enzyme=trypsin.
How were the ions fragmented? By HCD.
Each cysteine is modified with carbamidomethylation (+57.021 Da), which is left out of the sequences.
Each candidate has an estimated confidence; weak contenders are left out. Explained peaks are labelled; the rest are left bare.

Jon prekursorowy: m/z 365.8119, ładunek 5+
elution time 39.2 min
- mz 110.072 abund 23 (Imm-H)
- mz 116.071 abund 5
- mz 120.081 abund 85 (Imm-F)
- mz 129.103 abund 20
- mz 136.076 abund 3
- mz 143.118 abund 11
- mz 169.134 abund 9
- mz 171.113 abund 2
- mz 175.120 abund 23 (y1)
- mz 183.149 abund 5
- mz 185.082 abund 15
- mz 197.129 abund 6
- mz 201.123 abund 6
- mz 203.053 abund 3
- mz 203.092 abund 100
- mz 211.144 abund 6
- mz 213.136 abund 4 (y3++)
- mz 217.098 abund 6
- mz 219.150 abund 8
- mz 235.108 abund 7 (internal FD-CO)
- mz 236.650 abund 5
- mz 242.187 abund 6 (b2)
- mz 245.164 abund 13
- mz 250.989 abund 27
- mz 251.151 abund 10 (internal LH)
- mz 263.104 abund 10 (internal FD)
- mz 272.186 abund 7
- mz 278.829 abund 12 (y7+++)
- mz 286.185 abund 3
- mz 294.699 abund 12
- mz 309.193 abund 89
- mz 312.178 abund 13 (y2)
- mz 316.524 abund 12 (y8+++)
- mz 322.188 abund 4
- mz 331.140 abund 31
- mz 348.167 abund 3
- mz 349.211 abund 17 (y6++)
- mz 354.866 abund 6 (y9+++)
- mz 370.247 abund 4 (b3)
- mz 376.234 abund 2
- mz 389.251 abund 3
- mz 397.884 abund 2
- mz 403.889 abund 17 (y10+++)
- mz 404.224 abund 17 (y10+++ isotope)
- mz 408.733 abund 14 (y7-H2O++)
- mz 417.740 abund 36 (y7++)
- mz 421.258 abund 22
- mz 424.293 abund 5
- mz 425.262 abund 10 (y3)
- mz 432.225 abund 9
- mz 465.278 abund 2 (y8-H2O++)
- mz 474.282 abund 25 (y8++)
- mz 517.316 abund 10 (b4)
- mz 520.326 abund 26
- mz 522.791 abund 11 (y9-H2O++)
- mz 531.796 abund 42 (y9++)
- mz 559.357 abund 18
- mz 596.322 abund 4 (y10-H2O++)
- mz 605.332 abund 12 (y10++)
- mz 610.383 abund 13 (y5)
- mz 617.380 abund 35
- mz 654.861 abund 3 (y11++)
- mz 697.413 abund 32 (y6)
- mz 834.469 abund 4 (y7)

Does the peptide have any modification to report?
No, nothing to report.

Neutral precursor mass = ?
1824.023 Da; that is (m/z − 1.00728) times 5.

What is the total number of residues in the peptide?
The peptide has 15 residues.

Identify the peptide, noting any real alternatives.
  LKQFVFDLHSGKLHR [99%]

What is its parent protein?
Endoplasmic reticulum resident protein 44 (ERP44, Q9BS26), residues 344 to 358.

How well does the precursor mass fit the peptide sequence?
Expected m/z 365.8105; deviation +4.0 ppm.